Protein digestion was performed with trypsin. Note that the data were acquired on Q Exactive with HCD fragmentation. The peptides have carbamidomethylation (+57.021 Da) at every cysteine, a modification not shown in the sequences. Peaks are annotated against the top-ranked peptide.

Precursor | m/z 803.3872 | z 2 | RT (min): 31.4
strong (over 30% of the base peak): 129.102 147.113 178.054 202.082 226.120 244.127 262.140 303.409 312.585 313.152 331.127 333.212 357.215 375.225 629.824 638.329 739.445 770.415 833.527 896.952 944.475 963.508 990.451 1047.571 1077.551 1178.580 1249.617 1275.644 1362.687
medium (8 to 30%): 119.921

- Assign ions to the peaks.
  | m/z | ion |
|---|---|
| 147.113 | y1 +K |
| 333.212 | y3 +SV |
| 963.508 | y9 |
| 1077.551 | y10 +N |
| 1275.644 | y12 +PT |
| 638.329 | y12^2 |
| 202.082 | b2 +SN |
| 331.127 | b3 +E |
| 129.102 | y1-H2O |
| 313.152 | PTN internal |

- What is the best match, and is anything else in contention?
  {"SNEPTNSNSTQLSVK": "high, 99%"}

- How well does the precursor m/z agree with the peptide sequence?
  Calculation gives m/z 803.3894, hence an error of -2.7 ppm.

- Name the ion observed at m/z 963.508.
  m/z 963.508 corresponds to y9, i.e. the last 9 residues (SNSTQLSVK), charge 1+.

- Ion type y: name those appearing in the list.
  y1, y3, y9, y10 and y12.

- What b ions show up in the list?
  b2 and b3.